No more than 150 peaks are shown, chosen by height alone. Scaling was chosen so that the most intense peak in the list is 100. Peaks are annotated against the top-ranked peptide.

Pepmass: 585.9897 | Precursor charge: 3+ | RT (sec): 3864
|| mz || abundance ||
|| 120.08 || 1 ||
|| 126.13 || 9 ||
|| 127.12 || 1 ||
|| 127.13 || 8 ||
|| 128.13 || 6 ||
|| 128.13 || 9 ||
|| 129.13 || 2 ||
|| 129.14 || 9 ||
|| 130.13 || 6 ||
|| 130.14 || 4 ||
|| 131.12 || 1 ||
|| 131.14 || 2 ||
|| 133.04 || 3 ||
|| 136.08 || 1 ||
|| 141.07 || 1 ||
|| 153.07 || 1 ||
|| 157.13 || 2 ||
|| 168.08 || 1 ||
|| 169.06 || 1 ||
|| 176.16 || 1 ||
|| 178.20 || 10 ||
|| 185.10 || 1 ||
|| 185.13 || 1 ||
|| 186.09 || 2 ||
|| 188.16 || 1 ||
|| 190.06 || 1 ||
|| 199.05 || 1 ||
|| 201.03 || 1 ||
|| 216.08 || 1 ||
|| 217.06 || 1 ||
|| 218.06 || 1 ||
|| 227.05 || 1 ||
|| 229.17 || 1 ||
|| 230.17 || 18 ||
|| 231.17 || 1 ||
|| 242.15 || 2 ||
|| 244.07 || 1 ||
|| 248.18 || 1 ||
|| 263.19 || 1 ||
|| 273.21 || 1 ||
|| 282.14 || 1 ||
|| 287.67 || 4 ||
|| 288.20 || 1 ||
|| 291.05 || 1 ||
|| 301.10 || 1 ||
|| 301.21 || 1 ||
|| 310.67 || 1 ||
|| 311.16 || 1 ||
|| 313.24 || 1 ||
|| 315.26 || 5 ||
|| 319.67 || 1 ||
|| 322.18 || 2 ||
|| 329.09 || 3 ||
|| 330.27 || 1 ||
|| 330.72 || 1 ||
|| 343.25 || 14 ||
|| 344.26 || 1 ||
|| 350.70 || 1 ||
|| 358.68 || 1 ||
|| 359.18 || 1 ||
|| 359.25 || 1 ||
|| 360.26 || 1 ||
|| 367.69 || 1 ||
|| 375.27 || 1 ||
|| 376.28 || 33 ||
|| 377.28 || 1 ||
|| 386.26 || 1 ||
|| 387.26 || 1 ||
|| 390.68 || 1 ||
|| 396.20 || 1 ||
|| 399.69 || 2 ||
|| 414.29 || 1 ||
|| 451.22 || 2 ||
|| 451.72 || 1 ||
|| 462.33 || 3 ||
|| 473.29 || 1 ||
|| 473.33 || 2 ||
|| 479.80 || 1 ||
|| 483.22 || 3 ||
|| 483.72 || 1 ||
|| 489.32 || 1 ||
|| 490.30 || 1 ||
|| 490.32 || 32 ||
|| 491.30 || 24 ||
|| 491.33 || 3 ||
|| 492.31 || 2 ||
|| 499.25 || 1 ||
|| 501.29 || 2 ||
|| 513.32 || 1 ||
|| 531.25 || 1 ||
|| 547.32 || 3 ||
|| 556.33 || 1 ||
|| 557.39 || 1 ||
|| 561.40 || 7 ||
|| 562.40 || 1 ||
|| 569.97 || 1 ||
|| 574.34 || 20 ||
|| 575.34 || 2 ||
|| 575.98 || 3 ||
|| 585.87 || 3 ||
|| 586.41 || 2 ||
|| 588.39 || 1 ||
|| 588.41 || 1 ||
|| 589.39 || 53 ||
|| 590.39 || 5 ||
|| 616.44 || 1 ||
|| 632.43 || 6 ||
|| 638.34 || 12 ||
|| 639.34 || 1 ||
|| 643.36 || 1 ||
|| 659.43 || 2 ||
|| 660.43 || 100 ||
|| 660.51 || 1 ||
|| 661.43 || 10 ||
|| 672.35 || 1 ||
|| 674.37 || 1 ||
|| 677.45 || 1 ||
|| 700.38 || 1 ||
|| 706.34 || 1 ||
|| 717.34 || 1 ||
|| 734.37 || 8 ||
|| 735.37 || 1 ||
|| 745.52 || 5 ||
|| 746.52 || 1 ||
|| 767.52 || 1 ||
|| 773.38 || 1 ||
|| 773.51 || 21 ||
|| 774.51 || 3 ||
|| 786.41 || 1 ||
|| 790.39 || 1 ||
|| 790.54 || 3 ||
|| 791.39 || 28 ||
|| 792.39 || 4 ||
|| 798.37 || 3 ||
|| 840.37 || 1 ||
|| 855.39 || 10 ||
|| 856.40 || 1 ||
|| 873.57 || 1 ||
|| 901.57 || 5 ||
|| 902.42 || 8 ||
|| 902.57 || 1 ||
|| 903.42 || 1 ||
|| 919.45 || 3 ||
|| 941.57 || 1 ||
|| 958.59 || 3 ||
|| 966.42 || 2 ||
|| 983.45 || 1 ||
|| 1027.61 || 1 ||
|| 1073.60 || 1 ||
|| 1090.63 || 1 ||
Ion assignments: 376.28 y1 +K(tmt); 491.30 y2 +D; 638.34 y3 +M(ox); 319.67 y3++; 798.37 y4 +C(cam); 399.69 y4++; 855.39 y5 +G; 983.45 y6 +Q; 343.25 b1 +(tmt)-L; 490.32 b2 +F; 589.39 b3 +V; 660.43 b4 +A; 773.51 b5 +L; 901.57 b6 +Q; 958.59 b7 +G; 359.25 y1-NH3; 473.29 y2-H2O; 574.34 y3-CH4SO; 287.67 y3-CH4SO++; 310.67 y3-H2O++; 311.16 y3-NH3++; 734.37 y4-CH4SO; 367.69 y4-CH4SO++; 390.68 y4-H2O++; 791.39 y5-CH4SO; 919.45 y6-CH4SO; 966.42 y6-NH3; 483.22 y6-H2O++; 941.57 b7-NH3; 315.26 a1; 462.33 a2; 561.40 a3; 632.43 a4; 745.52 a5; 873.57 a6; 157.13 int AL-CO; 185.13 int AL; 186.09 int QG; 190.06 int GC(cam)-CO; 218.06 int GC(cam); 242.15 int LQ; 120.08 imm. F; 133.04 imm. C(cam); 230.17 intact tag; 126.13 tag reporter; 127.12 tag reporter; 127.13 tag reporter; 128.13 tag reporter; 128.13 tag reporter; 129.13 tag reporter; 129.14 tag reporter; 130.13 tag reporter; 130.14 tag reporter; 131.14 tag reporter; 231.17 intact tag isotope; 344.26 b1 isotope; 377.28 y1 isotope; 483.72 y6-H2O++ isotope; 491.33 b2 isotope; 492.31 y2 isotope; 562.40 a3 isotope; 575.34 y3-CH4SO isotope; 590.39 b3 isotope; 639.34 y3 isotope; 661.43 b4 isotope; 735.37 y4-CH4SO isotope; 746.52 a5 isotope; 774.51 b5 isotope; 792.39 y5-CH4SO isotope; 856.40 y5 isotope; 902.57 b6 isotope
Best candidate: (tmt)-LFVALQGC(cam)M(ox)DK(tmt) [0.99]
Molecular formula: C72[13C]8H132N16[15N]2O21S2 | Theoretical neutral mass: 1754.9465 Da | Precursor mass error: +0.4 ppm | Matched intensity: 84% | Cleavages seen: 10 of 10 | Neutral mass: 1754.947 Da | Residues whose order the peaks leave open: none

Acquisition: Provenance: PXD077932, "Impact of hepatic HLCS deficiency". Sample: Mus musculus. Sample details: run type: fraction series; material: liver; genotype: Hlcs floxed; time: 24 h fasted; tmt mix: eGFP-injected control and iCre-injected Hlcs liver knockout; fraction: 24. Enzymatic digestion was performed using trypsin. Run on Orbitrap Fusion Lumos, fragmented with HCD.